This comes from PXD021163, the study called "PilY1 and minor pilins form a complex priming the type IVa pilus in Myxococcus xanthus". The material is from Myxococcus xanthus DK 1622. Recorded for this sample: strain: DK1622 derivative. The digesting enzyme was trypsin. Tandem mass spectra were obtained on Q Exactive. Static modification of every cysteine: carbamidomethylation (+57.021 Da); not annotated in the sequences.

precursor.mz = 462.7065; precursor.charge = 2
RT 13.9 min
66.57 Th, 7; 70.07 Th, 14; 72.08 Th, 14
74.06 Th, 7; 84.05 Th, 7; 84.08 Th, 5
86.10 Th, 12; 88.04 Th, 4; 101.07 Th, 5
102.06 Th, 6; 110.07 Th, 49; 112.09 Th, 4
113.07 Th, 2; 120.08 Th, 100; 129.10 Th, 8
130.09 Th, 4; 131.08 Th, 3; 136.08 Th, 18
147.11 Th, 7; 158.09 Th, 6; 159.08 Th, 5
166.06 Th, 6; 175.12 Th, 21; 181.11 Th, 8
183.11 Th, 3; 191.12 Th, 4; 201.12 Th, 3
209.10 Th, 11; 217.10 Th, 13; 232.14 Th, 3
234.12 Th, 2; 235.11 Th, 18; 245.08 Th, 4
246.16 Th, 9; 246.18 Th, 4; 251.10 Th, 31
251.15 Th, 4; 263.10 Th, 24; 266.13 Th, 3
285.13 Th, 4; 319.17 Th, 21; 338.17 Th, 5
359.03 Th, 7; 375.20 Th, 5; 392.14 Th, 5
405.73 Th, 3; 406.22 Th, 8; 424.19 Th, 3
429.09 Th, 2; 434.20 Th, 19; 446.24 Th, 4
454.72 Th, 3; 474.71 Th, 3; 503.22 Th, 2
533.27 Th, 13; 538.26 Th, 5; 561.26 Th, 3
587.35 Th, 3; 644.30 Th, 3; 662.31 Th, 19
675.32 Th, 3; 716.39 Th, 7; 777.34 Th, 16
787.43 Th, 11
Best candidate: FDEVDSGR
How sure: 0.99
Other candidates: nothing close
Molecular formula: C38H57N11O16; Calculated monoisotopic mass: 923.3985 Da; Precursor error: -0.0 ppm; Explained intensity: 48%; Protein's organism: Myxococcus xanthus; Residues whose order the peaks leave open: none
Identified fragments: 120.08 [immonium F] | 263.10 [b2] | 175.12 [y1] | 319.17 [y3] | 662.31 [y6] | 434.20 [y4] | 235.11 [a2] | 777.34 [y7] | 72.08 [immonium V] | 533.27 [y5] | 84.05 [immonium E-H2O] | 102.06 [immonium E] | 158.09 [y1-NH3] | 392.14 [b3] | 88.04 [immonium D] | 245.08 [DE internal] | 112.09 [immonium R-NH3] | 644.30 [y6-H2O] | 232.14 [y2]